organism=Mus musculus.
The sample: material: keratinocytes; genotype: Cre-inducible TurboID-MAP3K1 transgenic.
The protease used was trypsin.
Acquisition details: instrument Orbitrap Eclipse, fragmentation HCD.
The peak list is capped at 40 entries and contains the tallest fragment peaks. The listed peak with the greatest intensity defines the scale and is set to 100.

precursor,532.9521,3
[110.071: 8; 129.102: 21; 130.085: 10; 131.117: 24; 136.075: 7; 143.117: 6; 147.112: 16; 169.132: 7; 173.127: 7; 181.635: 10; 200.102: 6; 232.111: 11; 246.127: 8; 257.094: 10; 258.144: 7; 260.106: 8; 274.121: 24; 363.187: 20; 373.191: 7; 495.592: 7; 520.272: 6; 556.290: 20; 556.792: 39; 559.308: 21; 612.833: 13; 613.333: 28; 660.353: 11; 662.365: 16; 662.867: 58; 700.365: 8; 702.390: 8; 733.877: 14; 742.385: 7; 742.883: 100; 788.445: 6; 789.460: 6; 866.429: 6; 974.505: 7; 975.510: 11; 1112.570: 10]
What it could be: {"LC(+57.02)VLHE(+57.02)KTPVSEK": 0.80, "LC(+57.02)VLH(+57.02)EKTPVSEK": 0.10}
These differ only in where the modification sits.
From protein: Albumin (ALB, P02769) | Protein positions: 483-495 | Measured neutral mass: 1595.834 Da
Matched peaks (first sequence): 110.071 [imm. H]; 129.102 [y1-18]; 130.085 [y1-17]; 147.112 [y1]; 246.127 [a2]; 258.144 [y2-18]; 274.121 [b2]; 363.187 [y3]; 373.191 [b3]; 556.290 [y9^2+]; 559.308 [y5]; 612.833 [y10^2+]; 660.353 [y6]; 662.365 [y11^2+]; 733.877 [y12-17^2+]; 742.385 [y12^2+]; 788.445 [y7]; 974.505 [y8]